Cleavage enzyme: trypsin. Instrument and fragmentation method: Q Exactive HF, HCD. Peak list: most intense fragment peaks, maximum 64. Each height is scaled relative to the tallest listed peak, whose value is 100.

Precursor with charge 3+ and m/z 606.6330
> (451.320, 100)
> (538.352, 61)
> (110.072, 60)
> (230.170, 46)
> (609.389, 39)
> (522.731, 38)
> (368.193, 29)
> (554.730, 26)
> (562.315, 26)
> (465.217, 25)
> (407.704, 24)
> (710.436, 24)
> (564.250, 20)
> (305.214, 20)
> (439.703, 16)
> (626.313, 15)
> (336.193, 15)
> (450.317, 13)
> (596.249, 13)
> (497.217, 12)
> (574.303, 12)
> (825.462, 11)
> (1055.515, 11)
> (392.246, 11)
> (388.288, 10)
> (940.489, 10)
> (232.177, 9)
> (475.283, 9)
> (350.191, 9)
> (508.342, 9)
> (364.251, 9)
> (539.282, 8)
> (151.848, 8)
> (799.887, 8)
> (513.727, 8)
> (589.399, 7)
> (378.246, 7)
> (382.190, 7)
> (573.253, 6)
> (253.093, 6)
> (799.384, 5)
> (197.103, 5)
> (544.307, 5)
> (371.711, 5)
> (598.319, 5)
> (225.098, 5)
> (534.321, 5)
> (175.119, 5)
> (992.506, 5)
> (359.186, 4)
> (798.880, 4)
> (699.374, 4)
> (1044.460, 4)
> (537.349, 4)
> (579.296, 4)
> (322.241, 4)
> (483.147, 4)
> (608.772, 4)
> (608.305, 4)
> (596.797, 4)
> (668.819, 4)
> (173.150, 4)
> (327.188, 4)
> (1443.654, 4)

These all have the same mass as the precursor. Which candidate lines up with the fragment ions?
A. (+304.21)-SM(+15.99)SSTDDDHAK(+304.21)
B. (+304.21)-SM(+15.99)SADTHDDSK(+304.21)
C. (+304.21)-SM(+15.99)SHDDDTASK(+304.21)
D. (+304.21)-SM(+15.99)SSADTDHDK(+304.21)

Answer: C ((+304.21)-SM(+15.99)SHDDDTASK(+304.21)). Matched b and y ions stand at 6 for A, 7 for B, 15 for C and 5 for D.

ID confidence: high
Labelled peaks: 110.072: Imm-H, 197.103: internal-SH-CO, 225.098: internal-SH, 253.093: internal-HD, 305.214: intact tag, 364.251: a1+, 382.190: b4++, 392.246: b1+, 439.703: b5++, 451.320: y1+, 475.283: b2-CH4SO+, 483.147: internal-HDDD, 497.217: b6++, 538.352: y2+, 539.282: b2+, 554.730: b7++, 562.315: b3-CH4SO+, 596.249: b8-H2O++, 596.797: y8++, 598.319: a3+, 608.305: b3-H2O+, 609.389: y3+, 626.313: b3+, 699.374: b4-CH4SO+, 710.436: y4+, 825.462: y5+, 940.489: y6+, 1044.460: b7-CH4SO+, 1055.515: y7+